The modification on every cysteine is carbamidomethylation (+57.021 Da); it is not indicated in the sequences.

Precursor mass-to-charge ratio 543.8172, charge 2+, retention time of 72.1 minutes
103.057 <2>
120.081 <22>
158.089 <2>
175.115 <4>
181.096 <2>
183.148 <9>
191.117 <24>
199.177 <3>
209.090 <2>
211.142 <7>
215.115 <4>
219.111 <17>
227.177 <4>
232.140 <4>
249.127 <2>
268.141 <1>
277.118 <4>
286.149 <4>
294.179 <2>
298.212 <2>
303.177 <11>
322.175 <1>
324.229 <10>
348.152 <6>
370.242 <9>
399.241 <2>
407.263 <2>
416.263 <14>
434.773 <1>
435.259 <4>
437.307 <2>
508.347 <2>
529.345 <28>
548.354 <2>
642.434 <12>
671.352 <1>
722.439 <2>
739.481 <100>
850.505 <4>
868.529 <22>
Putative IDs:
1. AFEPILLAGR | 99%
Molecular formula: C51H83N13O13; Mass error: -3.2 ppm; Intensity explained: 86%; Backbone bonds with an ion: 7 of 9; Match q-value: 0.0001; Neutral mass: 1085.620 Da
Ions assigned: y2 = 232.14, y3 = 303.18, y4 = 416.26, y5 = 529.35, y6 = 642.43, y7 = 739.48, y7^2+ = 370.24, y8 = 868.53, y8^2+ = 434.77, b2 = 219.11, b3 = 348.15, y1-NH3 = 158.09, y2-NH3 = 215.12, y3-NH3 = 286.15, y4-NH3 = 399.24, y8-H2O = 850.51, a2 = 191.12, internal IL = 227.18, internal FE = 277.12, internal LLA = 298.21, internal PIL = 324.23, internal PILLA = 508.35, imm(F) = 120.08

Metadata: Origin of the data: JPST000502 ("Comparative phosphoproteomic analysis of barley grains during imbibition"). Conditions of this sample: organism: Hordeum vulgare; strain: Golden Promise; material: embryo; extract: phosphopeptide enrichment (HAMMOC, titania). Digestion protease: trypsin. MS instrument: TripleTOF 5600.